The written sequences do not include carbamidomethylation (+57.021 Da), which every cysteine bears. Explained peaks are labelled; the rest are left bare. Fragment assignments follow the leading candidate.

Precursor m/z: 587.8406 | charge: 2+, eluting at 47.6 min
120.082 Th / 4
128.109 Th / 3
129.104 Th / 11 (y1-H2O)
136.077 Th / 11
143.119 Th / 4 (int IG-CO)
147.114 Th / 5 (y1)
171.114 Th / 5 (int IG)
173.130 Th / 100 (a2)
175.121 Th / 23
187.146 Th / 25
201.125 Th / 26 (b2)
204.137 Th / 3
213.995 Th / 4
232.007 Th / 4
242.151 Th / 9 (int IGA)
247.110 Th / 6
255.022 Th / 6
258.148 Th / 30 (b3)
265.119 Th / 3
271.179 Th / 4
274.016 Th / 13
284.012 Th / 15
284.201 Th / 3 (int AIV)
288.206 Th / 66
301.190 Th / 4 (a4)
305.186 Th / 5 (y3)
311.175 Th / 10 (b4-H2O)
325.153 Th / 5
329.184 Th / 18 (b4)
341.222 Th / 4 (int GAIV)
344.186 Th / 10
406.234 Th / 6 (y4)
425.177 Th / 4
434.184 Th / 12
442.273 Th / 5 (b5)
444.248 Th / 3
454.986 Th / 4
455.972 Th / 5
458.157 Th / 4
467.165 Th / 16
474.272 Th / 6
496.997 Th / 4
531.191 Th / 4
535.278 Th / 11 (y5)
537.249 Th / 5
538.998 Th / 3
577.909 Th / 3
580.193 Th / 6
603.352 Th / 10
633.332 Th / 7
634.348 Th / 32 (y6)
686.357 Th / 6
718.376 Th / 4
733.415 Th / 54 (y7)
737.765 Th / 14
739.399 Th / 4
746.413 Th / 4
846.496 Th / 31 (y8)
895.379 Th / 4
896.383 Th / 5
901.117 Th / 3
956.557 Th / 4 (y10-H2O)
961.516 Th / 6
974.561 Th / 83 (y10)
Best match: SIGAIVVETSAK, probability 0.99
Modifications: none
Calculated monoisotopic mass: 1173.6605 Da
Precursor error: +5.2 ppm
Bond coverage: 9 of 11
Species: Homo sapiens
Order not fixed by the main ion series: S1-I2, S10-A11

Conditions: The specimen is from Homo sapiens. These are HCD spectra.